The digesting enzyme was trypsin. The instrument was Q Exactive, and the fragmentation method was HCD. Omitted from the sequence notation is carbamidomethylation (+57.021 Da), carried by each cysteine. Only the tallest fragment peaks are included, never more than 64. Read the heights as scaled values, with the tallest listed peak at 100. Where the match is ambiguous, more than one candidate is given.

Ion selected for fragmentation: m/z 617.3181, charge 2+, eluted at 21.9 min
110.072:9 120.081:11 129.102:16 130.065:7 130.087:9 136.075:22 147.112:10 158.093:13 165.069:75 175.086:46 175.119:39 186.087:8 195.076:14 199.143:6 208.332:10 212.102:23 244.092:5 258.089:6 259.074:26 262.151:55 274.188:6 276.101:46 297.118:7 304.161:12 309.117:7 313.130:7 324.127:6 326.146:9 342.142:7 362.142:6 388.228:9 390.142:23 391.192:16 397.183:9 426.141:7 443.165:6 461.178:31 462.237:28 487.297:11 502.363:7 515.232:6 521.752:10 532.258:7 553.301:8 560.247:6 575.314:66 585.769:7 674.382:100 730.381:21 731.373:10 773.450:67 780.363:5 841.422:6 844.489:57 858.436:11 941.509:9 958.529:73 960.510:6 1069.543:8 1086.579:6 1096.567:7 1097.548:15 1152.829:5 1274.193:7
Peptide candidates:
  M(+15.99)QNAVVLAESR (0.99)
Elemental formula: C50H88N16O18S; Monoisotopic mass: 1232.6183 Da; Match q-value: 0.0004; Precursor neutral mass: 1232.622 Da; Order taken from the database: L7-A8
Annotation: y1-NH3 (158.09); y1 (175.12); NA internal (186.09); VV internal (199.14); b2-CH4SO (212.10); b2-H2O (258.09); b2-NH3 (259.07); y2 (262.15); b2 (276.10); b3-CH4SO (326.15); b3 (390.14); y3 (391.19); b4-CH4SO (397.18); b4-H2O (443.17); b4 (461.18); b5 (560.25); y5 (575.31); y6 (674.38); y7 (773.45); y8 (844.49); y9-NH3 (941.51); y9 (958.53); y10 (1086.58)